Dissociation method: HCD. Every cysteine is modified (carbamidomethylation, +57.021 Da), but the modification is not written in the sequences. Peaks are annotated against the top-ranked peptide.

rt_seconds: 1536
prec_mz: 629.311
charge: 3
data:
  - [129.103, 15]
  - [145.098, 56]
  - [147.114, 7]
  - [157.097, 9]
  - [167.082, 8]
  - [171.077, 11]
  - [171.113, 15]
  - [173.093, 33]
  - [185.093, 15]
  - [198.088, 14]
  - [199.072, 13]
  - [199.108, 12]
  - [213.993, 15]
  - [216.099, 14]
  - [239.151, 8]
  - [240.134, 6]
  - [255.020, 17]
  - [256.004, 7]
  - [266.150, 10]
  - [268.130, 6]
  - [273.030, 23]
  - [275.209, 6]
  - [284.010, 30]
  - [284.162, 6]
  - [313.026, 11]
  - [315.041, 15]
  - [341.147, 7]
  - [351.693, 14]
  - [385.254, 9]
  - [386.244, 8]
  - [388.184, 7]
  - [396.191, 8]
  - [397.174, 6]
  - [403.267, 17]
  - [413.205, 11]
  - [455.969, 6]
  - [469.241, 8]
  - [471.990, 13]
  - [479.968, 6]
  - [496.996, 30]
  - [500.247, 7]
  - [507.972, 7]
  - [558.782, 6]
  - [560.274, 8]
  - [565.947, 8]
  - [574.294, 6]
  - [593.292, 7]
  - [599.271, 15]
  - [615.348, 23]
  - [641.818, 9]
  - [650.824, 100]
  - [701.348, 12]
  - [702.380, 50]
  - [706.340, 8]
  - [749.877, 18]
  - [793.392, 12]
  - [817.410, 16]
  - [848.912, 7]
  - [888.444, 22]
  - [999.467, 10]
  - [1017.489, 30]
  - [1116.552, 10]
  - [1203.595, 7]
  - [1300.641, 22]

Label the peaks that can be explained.
147.114 y1, 275.209 y2, 403.267 y3, 615.348 y5, 702.380 y6, 351.693 y6++, 817.410 y7, 888.444 y8, 1017.489 y9, 1116.552 y10, 558.782 y10++, 1203.595 y11, 1300.641 y12, 650.824 y12++, 701.348 y13++, 749.877 y14++, 793.392 y15++, 173.093 b2, 388.184 b4, 129.103 y1-H2O, 385.254 y3-H2O, 386.244 y3-NH3, 500.247 y9-H2O++, 593.292 y11-H2O++, 641.818 y12-H2O++, 848.912 y16-NH3++, 145.098 a2, 157.097 internal SP-CO, 167.082 internal SP-H2O, 171.113 internal PT-CO, 185.093 internal SP, 198.088 internal QS-H2O, 199.108 internal PT, 216.099 internal QS, 266.150 internal PSV-H2O, 284.162 internal PSV, 341.147 internal PDQ, 413.205 internal PSVE, 469.241 internal PDQK, 599.271 internal PSVEAD

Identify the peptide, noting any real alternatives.
- TAQSPTPSVEADSPDQKK - 99%

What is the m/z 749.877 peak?
The ion at m/z 749.877 is y14++, corresponding to the last 14 residues (PTPSVEADSPDQKK), charge 2+.

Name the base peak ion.
m/z 650.824 is y12++: the last 12 residues (PSVEADSPDQKK), charge 2+.

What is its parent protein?
GRAM domain-containing protein 2B (GRAMD2B, Q96HH9), residues 46 to 63.

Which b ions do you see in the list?
b2 and b4.